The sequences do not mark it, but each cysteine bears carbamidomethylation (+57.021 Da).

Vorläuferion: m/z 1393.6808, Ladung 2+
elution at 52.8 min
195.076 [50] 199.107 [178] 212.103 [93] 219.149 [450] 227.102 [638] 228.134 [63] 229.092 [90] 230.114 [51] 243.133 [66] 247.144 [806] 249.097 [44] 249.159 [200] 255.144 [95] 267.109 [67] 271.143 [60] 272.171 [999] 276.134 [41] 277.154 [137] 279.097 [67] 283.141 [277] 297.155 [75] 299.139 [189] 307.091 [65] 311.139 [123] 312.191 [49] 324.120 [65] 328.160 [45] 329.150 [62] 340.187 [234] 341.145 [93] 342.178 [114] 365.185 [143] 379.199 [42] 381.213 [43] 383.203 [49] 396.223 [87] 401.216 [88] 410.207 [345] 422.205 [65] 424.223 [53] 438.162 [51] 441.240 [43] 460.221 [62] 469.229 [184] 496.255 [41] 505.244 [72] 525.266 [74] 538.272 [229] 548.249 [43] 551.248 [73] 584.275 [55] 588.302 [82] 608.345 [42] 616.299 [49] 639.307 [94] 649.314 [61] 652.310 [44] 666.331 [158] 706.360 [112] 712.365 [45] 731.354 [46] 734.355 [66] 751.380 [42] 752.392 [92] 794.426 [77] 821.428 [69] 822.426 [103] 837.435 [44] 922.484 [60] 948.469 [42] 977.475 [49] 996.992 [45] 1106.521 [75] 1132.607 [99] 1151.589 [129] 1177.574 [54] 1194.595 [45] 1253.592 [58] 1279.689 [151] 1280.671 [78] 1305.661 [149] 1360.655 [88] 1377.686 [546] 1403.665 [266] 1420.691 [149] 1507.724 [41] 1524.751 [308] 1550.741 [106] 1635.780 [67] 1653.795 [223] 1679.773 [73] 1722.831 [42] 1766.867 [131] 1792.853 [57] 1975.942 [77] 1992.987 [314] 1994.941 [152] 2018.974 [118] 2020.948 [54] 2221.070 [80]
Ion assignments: no assignments
Possible peptides: no confident match
Precursor neutral mass: 2785.347 Da

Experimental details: Proteolysis was carried out with trypsin. Frag. method: HCD.